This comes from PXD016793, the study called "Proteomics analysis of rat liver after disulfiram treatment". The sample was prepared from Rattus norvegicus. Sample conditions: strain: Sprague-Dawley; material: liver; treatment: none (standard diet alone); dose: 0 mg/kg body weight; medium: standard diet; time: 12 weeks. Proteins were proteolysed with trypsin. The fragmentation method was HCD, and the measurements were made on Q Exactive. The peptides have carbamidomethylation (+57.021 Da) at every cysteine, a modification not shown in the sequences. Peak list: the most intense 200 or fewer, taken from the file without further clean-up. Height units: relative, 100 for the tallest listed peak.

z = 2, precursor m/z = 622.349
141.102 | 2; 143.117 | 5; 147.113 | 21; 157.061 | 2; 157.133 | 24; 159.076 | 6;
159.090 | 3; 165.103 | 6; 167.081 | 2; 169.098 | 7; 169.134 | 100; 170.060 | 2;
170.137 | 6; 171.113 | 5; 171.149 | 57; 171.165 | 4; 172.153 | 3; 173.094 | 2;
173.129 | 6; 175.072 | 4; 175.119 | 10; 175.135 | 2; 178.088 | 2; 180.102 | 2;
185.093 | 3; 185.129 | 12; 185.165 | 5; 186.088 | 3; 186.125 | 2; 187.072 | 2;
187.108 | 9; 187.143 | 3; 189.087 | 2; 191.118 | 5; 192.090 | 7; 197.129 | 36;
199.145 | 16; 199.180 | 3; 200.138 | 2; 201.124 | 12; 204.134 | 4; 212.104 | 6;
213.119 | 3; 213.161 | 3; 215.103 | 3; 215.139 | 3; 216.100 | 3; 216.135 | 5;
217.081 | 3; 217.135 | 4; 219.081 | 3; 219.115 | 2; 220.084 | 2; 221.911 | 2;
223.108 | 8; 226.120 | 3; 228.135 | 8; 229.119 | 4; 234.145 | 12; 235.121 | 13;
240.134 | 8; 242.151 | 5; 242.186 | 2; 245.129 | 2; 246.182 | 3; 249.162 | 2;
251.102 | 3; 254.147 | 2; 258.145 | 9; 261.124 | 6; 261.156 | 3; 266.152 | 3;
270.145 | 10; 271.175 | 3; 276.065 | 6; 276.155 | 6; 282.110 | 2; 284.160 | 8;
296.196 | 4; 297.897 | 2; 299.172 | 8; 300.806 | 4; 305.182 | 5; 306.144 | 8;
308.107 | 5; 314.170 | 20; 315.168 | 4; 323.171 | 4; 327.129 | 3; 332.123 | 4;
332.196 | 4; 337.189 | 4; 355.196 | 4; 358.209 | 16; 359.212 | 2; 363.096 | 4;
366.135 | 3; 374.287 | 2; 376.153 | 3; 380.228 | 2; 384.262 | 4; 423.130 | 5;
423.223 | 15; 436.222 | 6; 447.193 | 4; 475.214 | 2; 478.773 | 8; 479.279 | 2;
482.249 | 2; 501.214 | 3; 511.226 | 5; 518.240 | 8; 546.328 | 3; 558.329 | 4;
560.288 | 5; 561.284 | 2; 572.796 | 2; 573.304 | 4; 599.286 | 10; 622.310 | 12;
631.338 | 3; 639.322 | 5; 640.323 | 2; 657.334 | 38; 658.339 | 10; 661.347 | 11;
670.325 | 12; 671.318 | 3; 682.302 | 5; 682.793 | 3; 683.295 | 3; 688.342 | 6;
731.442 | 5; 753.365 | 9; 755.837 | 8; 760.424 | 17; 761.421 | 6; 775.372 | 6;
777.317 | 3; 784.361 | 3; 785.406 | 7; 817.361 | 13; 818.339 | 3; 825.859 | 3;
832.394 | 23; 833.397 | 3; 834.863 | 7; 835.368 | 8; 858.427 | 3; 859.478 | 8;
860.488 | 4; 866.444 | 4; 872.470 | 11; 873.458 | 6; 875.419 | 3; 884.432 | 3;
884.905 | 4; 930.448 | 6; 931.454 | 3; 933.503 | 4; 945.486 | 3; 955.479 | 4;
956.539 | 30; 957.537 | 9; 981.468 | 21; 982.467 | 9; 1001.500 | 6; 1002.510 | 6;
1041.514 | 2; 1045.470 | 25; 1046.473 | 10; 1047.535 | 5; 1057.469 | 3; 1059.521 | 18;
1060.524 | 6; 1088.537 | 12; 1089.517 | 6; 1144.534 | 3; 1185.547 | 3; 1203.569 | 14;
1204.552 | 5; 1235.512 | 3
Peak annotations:
- y(1), 147.113
- y(2), 204.134
- y(3), 332.196
- y(5), 546.328
- y(6), 661.347
- y(7), 760.424
- y(8), 859.478
- y(9), 956.539
- y(9)++, 478.773
- b(2), 175.072
- y(2)-H2O, 186.125
- y(2)-NH3, 187.108
- y(3)-NH3, 315.168
- b(2)-H2O, 157.061
- b(3)-H2O, 270.145
- y(9)++ 13C, 479.279
- y(7) 13C, 761.421
- y(8) 13C, 860.488
- y(9) 13C, 957.537
Likeliest peptide: SSLPVVDTLQGK
Chance of being right: 90%
Not ruled out: none found
Molecular formula: C54H94N14O19
Calculated mass: 1242.6820 Da
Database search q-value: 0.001
Neutral mass: 1242.683 Da
Order not shown by the fragments: T8-L9